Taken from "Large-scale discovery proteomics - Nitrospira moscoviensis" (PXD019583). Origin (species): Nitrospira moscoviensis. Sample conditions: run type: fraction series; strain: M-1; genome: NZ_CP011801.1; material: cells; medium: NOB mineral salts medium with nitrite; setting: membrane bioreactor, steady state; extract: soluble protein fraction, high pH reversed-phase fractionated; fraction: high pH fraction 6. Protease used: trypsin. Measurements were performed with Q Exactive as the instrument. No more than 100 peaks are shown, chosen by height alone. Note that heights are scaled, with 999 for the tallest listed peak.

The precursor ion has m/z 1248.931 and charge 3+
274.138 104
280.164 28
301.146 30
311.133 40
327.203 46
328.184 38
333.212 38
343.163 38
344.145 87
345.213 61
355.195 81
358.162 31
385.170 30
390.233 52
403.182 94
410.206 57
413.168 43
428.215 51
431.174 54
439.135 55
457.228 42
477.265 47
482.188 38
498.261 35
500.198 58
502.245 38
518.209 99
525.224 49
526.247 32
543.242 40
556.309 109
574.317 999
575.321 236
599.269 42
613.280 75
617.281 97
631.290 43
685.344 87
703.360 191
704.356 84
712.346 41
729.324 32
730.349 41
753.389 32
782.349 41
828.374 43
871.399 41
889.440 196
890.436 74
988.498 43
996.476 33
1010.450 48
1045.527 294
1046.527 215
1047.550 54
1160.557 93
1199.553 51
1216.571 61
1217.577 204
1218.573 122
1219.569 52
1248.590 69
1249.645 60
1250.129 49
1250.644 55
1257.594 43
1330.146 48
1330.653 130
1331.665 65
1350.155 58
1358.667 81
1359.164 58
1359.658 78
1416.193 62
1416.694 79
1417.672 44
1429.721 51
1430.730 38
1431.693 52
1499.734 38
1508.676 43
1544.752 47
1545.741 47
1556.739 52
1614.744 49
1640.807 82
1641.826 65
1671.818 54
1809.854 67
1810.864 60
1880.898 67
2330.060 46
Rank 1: VSSVEDLNANGFSTLTTQAHQDVIGN[Deamidated]GVWEPSGSVK
How sure: high, 98%
Modifications: deamidation on N26; Formula: C161H250N44O59; Theoretical neutral mass: 3743.7915 Da; Share of listed intensity explained: 68%; Protein match: Putative Nitrite oxidoreductase, membrane subunit (NITMOv2_3624, A0A0K2GGE5); Protein's organism: Nitrospira moscoviensis; Measured neutral mass: 3743.771 Da; Order taken from the database: V1-S3, V4-E5, N8-N10, F12-Q18, H20-Q21, S34-K36
Interpreted peaks:
ion	m/z
b3	274.138
DVI internal	328.184
y3	333.212
VED internal	344.145
b4-H2O	355.195
EDL internal	358.162
y4	390.233
SSVE internal	403.182
PSGSV internal	428.215
SVED internal	431.174
VEDL internal	457.228
y5	477.265
b5	502.245
y6-H2O	556.309
y6	574.317
y6 isotope	575.321
b6-H2O	599.269
b6	617.281
y7-H2O	685.344
y7	703.360
b7-H2O	712.346
b7	730.349
y8	889.440
y8 isotope	890.436
y9	988.498
y19-NH3^2	996.476
y10	1045.527
y10 isotope	1046.527
y11	1160.557
y12-H2O	1199.553
y12	1217.577
y12 isotope	1218.573
y12 2nd isotope	1219.569
y25^2	1330.146
y13	1330.653
y13 isotope	1331.665
y26-NH3^2	1350.155
y26^2	1358.667
y26^2 isotope	1359.164
y26^2 2nd isotope	1359.658
y14	1429.721
y14 isotope	1430.730
y15	1544.752
y17	1809.854
y17 isotope	1810.864
y18	1880.898